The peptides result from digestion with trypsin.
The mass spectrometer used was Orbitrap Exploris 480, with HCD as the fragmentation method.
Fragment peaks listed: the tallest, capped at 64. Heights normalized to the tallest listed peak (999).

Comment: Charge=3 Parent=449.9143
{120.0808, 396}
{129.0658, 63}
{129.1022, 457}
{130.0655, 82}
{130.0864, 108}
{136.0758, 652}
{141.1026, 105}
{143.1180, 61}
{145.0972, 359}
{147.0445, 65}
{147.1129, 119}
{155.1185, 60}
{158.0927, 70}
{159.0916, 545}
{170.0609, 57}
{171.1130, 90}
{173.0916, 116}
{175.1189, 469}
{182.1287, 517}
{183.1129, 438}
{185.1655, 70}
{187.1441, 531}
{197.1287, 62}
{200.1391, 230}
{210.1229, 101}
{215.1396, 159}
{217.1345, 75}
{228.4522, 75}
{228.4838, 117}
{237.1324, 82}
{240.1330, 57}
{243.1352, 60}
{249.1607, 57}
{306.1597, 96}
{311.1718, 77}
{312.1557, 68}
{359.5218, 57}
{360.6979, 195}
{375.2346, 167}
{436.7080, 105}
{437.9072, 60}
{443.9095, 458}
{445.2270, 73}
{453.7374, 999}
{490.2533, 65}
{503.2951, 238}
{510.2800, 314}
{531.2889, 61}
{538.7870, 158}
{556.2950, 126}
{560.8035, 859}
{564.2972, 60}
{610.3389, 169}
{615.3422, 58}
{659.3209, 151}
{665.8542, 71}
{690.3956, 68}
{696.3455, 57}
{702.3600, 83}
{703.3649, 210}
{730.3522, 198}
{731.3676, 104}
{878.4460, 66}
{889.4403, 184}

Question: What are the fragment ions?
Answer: 175.1189 [y1 +R], 360.6979 [y5^2], 453.7374 [y6^2 +W], 510.2800 [y7^2 +I], 560.8035 [y8^2 +T], 610.3389 [y9^2 +V], 158.0927 [y1-NH3], 556.2950 [y4-NH3], 703.3649 [y5-NH3], 889.4403 [y6-NH3], 445.2270 [y6-NH3^2], 210.1229 [b2-H2O], 311.1718 [b3-H2O], 312.1557 [b3-NH3], 200.1391 [a2], 443.9095 [parent-H2O^3], 187.1441 [internal TI-CO], 197.1287 [internal TI-H2O], 215.1396 [internal TI], 120.0808 [F immonium], 159.0916 [W immonium]

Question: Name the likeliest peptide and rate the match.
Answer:
- QVTIWFQNRR | 99%

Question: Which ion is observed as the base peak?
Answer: The annotation at m/z 453.7374 is y6^2, which stands for the last 6 residues (WFQNRR), charge 2+.